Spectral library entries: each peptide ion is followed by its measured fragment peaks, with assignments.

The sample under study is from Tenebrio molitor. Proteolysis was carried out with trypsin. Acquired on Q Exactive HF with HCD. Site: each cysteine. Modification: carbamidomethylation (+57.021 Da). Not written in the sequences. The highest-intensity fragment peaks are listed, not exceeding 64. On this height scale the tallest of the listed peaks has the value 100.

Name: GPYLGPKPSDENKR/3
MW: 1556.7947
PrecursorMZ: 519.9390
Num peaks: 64
120.08 10
127.09 65 a2+
129.07 21
129.10 72
130.09 9
136.08 43 Imm-Y
143.12 11
147.08 7
147.11 16
155.08 83 b2+
167.06 10
175.12 17 y1+
181.06 8
195.08 5
197.13 5
200.14 10
200.16 14
212.10 9
216.10 12
218.15 14
226.16 28 int(PK)
233.13 11 int(PY-CO)
240.10 33
249.16 8
261.12 5 int(PY)
265.17 7
283.18 18 int(GPK)
290.15 12 a3+
299.06 35
310.18 7
318.15 33 b3+
344.98 5
352.12 8
369.14 18
370.69 10
378.18 23
403.23 6
415.04 5
419.19 5
423.21 13 y7++
480.27 7
485.94 8
487.25 7 y8++
491.27 6
535.78 7 y9++
541.24 54
546.30 13 y4+
564.29 51 y10++
581.31 6
620.84 37 y11++
654.33 16
661.33 6 y5+
702.37 40 y12++
740.37 5
748.36 7 y6+
765.36 5
783.37 23
821.39 6
822.44 21
828.39 5 y7-NH3+
845.41 100 y7+
933.47 5
973.50 5 y8+
1127.58 5 y10+
Match probability: 99%

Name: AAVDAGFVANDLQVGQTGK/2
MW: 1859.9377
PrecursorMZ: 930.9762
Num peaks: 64
110.07 10
115.09 13 a2+
120.08 35 Imm-F
126.05 11
129.10 32 y1-H2O+
136.08 14
138.06 27
143.08 26 b2+
143.12 11
147.11 18 y1+
159.09 10
168.06 13
169.10 10
175.12 10
186.12 10 y2-H2O+
197.13 11
200.14 10
201.50 29
204.09 25
204.13 20 y2+
242.15 17 b3+
244.09 15 int(DAG)
246.13 11
258.11 16
276.13 19 int(AGF)
286.14 21 int(AVD)
305.18 33 y3+
315.13 10
329.15 30
357.18 29 b4+
375.20 10 int(AGFV)
386.16 17
391.16 19 int(DAGF)
410.20 11 b5-H2O+
414.20 11 int(ANDL)
428.21 11 b5+
433.24 9 y4+
446.24 10
459.22 10
485.23 15 b6+
490.26 88 y5+
515.23 11
517.28 14
533.23 21
543.25 14
544.27 10
561.27 15
589.33 58 y6+
604.30 10
614.29 12 b7-H2O+
632.30 30 b7+
700.36 19 y7-NH3+
703.35 12
717.39 29 y7+
731.38 15
830.48 31 y8+
945.50 22 y9+
1059.54 46 y10+
1113.56 13 y11-NH3+
1130.58 100 y11+
1187.57 14
1229.65 60 y12+
1376.71 20 y13+
1433.74 32 y14+
Match probability: 99%

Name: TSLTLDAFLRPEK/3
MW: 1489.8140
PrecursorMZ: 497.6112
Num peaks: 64
116.07 30
120.08 27 Imm-F
129.10 11 y1-H2O+
130.09 12 y1-NH3+
136.08 6
142.12 7
143.08 22
143.12 13
145.06 6
147.11 15 y1+
152.11 5
161.09 72 a2+
169.13 11
171.08 12 b2-H2O+
173.13 30 int(SL-CO)
175.12 8
187.14 100 int(LT-CO)
189.09 47 b2+
197.13 13 int(LT-H2O)
201.12 16 int(SL)
212.14 8
215.14 40 int(LT)
227.10 5 int(PE)
229.12 13 int(LD)
284.16 24 b3-H2O+
300.15 7 int(LDA)
302.17 10 b3+
310.21 5
312.16 5 int(TLD-H2O)
330.17 20 int(TLD)
373.21 21 y3+
395.23 6 y6++
401.21 9
430.75 15 y7++
442.28 8
488.26 14 y8++
514.30 5
529.31 27 y4+
530.33 8
544.81 22 y9++
595.33 34 y10++
600.32 5
603.32 7
615.29 5
617.29 5
626.37 11
642.39 38 y5+
651.88 7 y11++
661.36 6
710.33 8
716.41 5
732.40 8
789.46 44 y6+
817.45 5
823.41 5
829.42 6
847.43 14
848.42 5
860.50 53 y7+
958.51 7 y8-NH3+
960.51 6
975.52 97 y8+
1088.61 26 y9+
1189.66 12 y10+
Match probability: 99%

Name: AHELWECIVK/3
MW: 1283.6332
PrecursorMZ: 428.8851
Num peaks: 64
110.07 12 Imm-H
120.08 10
127.08 7
129.10 38 y1-H2O+
130.07 17
130.09 8 y1-NH3+
136.08 4
143.12 5
147.11 15 y1+
155.08 4
157.10 25
159.09 30 Imm-W
167.08 5
170.06 4
172.11 32
175.12 6
183.15 7
184.11 14
185.09 15
187.09 7
199.96 6
200.10 97
201.12 8
202.12 13
209.10 16 b2+
212.10 52
213.09 100
217.13 34
228.13 36
230.11 76
242.19 4
244.17 11
246.13 9
246.18 12 y2+
255.15 4
269.64 5
274.12 7
285.16 19
290.08 4
305.16 7
312.15 15
328.16 22
329.18 20
338.15 28 b3+
359.03 11
359.26 4 y3+
367.23 4
368.19 8
369.18 6
372.21 13
383.20 4
386.20 21
395.16 8
411.20 4
412.18 22
451.23 12 b4+
490.28 7
519.30 11 y4+
585.36 4
628.42 4
630.33 6 y5-H2O+
637.30 4 b5+
646.37 7
648.34 8 y5+
Match probability: 99%